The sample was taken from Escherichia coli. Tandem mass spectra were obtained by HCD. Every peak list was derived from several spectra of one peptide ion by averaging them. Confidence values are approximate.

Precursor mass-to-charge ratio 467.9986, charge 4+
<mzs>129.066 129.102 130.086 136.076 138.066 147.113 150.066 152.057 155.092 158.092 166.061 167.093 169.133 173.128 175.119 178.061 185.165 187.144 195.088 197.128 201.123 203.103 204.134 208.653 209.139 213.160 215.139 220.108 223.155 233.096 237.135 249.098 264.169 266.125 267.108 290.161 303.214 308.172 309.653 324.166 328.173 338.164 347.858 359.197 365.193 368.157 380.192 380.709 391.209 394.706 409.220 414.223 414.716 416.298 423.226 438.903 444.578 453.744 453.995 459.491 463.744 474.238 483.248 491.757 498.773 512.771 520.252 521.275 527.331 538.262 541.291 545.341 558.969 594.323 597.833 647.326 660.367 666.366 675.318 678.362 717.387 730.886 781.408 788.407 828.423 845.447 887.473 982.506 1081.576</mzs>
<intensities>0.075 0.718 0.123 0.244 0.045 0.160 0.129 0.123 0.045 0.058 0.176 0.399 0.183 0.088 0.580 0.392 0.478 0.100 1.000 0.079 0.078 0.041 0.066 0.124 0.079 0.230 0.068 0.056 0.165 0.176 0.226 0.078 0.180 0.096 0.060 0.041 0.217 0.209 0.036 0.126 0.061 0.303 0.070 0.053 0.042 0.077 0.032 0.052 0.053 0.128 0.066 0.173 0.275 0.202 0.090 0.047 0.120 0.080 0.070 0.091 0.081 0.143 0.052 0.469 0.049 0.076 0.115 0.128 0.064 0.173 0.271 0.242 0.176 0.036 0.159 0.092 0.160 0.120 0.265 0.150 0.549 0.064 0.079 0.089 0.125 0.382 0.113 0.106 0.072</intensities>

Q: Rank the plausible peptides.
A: GHLTEHIVHQGDELKR
Chance of being right: 99%

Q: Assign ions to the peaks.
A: y_1-NH3 (158.092), a_2 (167.093), y_1 (175.119), internal IV-CO (185.165), internal LT-CO (187.144), b_2 (195.088), internal LT-H2O (197.128), y_3 2+ (208.653), internal VH-CO (209.139), internal IV (213.160), internal LT (215.139), internal VH (237.135), internal EH-H2O (249.098), y_4-H2O 2+ (264.169), internal HQ (266.125), internal EH (267.108), b_3-H2O (290.161), y_2 (303.214), b_3 (308.172), y_8 3+ (328.173), b_6 2+ (338.164), y_6 2+ (359.197), internal VHQ (365.193), internal TEH (368.157), internal EHI (380.192), b_4-H2O (391.209), b_7 2+ (394.706), b_4 (409.220), y_7-H2O 2+ (414.223), y_7-NH3 2+ (414.716), y_3 (416.298), y_7 2+ (423.226), y_11 3+ (444.578), y_15 4+ (453.744), y_15 4+ M+1 (453.995), parent-NH3 4+ (463.744), y_8-NH3 2+ (483.248), y_8 2+ (491.757), b_9 2+ (512.771), b_5-H2O (520.252), y_13 3+ (521.275), y_4-H2O (527.331), b_5 (538.262), y_9 2+ (541.291), y_4 (545.341), y_14 3+ (558.969), y_10 2+ (597.833), a_6 (647.326), y_5 (660.367), y_11 2+ (666.366), b_6 (675.318), y_6 (717.387), y_12 2+ (730.886), y_13 2+ (781.408), b_7 (788.407), y_7-NH3 (828.423), y_7 (845.447), b_8 (887.473), y_8 (982.506), y_9 (1081.576)